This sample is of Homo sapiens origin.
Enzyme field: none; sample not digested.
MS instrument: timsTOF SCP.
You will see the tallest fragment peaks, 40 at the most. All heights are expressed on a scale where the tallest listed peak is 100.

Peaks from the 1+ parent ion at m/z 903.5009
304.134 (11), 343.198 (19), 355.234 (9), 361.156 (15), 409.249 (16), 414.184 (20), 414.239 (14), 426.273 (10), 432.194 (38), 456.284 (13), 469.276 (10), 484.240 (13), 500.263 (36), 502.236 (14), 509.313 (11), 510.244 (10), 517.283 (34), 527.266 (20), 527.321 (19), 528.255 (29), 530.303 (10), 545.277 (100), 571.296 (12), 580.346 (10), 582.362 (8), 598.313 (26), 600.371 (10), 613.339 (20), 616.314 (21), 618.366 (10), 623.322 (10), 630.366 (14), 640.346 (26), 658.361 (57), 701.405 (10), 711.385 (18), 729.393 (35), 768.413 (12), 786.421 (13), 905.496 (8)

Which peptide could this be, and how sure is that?
* AMTQLLAGV, 85%
* M[+15.9949]VGQILGAV, 15%
More than one sequence is compatible with the scan.

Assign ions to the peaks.
304.134 -> b3, 343.198 -> TQL internal, 355.234 -> QLL internal, 361.156 -> MTQ internal, 414.184 -> b4-H2O, 426.273 -> QLLA internal, 432.194 -> b4, 456.284 -> TQLL internal, 517.283 -> a5, 527.266 -> b5-H2O, 528.255 -> b5-NH3, 545.277 -> b5, 600.371 -> y6, 630.366 -> a6, 640.346 -> b6-H2O, 658.361 -> b6, 701.405 -> a7, 711.385 -> b7-H2O, 729.393 -> b7, 768.413 -> b8-H2O, 786.421 -> b8